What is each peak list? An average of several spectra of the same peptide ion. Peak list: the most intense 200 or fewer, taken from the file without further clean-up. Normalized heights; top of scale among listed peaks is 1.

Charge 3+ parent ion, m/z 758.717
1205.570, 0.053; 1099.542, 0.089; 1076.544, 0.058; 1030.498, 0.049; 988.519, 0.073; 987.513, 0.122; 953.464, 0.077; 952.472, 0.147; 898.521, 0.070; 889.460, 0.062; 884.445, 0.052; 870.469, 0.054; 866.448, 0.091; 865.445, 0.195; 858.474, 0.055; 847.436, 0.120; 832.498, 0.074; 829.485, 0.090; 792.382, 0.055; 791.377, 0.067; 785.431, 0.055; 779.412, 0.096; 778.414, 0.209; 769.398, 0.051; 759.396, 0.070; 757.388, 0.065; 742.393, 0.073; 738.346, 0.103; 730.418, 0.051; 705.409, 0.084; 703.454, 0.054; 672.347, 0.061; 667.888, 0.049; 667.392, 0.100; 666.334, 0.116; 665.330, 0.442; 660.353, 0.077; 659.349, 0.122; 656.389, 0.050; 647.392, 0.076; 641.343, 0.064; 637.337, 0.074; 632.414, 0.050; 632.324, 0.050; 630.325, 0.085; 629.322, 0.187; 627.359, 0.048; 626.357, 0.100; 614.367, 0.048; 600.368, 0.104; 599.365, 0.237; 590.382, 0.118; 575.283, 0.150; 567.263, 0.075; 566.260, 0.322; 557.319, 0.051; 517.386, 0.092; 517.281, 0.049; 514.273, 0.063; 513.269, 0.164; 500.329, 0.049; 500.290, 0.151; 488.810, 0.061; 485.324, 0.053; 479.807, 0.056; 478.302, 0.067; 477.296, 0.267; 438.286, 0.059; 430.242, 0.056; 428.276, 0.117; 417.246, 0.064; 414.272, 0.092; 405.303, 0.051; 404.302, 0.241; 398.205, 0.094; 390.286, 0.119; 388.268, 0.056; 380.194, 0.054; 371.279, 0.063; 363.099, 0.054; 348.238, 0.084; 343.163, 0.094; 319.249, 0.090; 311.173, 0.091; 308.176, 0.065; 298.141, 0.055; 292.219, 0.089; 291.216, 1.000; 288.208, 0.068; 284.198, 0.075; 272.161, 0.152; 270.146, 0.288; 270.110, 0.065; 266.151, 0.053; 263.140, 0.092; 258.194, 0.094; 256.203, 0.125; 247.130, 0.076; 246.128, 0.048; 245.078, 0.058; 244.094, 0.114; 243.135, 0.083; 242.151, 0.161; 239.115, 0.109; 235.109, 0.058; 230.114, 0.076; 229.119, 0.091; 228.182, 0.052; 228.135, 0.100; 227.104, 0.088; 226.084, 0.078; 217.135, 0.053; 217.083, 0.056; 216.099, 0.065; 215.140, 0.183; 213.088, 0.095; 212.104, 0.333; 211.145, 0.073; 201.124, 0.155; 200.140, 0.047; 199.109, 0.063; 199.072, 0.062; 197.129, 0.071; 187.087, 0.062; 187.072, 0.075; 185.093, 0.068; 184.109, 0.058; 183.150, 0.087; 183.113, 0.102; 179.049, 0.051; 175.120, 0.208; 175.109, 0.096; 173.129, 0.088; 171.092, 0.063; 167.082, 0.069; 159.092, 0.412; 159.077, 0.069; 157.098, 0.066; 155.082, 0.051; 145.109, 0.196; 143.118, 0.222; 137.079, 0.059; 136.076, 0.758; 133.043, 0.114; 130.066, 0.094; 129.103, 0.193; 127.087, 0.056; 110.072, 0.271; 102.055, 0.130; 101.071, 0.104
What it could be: {"[iTRAQ4plex]-YEEVISPNVFSC[Carbamidomethyl]DLWK[iTRAQ4plex]": "99%"}
Modifications: an iTRAQ 4-plex tag on the N-terminus, carbamidomethylation on C12 and an iTRAQ 4-plex tag on K16
Formula: C99[13C]6H156N22[15N]2O30S
Calculated monoisotopic mass: 2273.1282 Da
Cleavages seen: 12 of 15
Order not shown by the fragments: P7-N8, S11-C12
Identified fragments: imm(E) at 102.055; imm(C(cam)) at 133.043; imm(Y) at 136.076; imm(Y) iso1 at 137.079; tag ion at 145.109; imm(W) at 159.092; y(1) at 291.216; y(1) iso1 at 292.219; b(1) at 308.176; internal PNV at 311.173; internal SC[Carbamidomethyl]D at 363.099; internal SPNV at 398.205; y(2) at 477.296; y(2) iso1 at 478.302; b(3) at 566.260; b(3) iso1 at 567.263; y(3) at 590.382; a(4) at 637.337; b(4) at 665.330; b(4) iso1 at 666.334; y(4) at 705.409; b(5) at 778.414; b(5) iso1 at 779.412; b(6)-H2O at 847.436; b(6) at 865.445; b(6) iso1 at 866.448; y(6) at 952.472; y(6) iso1 at 953.464; b(8) at 1076.544; y(7) at 1099.542

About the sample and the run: Source organism: Plasmodium falciparum. The data were collected using HCD fragmentation.